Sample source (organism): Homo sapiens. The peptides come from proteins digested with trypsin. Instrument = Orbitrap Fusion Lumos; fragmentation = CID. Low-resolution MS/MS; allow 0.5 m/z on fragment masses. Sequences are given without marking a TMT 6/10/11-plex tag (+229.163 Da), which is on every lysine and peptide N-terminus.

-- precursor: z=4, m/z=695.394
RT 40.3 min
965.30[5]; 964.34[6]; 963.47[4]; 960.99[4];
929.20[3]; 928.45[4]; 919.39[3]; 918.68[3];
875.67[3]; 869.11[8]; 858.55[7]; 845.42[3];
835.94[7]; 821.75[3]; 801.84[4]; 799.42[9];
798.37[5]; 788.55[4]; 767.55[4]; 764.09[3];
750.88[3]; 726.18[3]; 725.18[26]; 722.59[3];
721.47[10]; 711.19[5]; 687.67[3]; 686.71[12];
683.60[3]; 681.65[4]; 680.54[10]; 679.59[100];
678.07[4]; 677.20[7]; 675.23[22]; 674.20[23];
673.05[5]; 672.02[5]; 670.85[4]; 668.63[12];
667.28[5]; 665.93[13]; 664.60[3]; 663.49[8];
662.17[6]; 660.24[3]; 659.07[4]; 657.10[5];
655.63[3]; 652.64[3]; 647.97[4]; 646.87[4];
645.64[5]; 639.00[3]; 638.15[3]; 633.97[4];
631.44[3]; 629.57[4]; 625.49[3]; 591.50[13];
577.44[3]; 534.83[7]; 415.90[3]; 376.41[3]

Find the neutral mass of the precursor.
2777.547 Da, i.e. (m/z − 1.00728) × 4.

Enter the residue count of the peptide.
22 residues in total.

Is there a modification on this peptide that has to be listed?
Yes (oxidation on M13).

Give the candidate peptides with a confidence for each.
- YRIPVPILPGLPM[Oxidation]NNHGNYIVR (prob. 99%)

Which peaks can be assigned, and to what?
591.50 = b(8) 2+, 665.93 = y(11) 2+, 668.63 = b(10) 2+, 674.20 = y(18) 3+, 686.71 = b(16) 3+, 721.47 = y(6), 725.18 = b(11) 2+, 799.42 = y(14) 2+

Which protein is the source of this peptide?
Electron transfer flavoprotein-ubiquinone oxidoreductase, mitochondrial (ETFDH, Q16134), residues 154 to 175.

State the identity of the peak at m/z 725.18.
The ion at m/z 725.18 is b(11) 2+, corresponding to the first 11 residues (YRIPVPILPGL), charge 2+.

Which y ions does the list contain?
y6, y11, y14 and y18.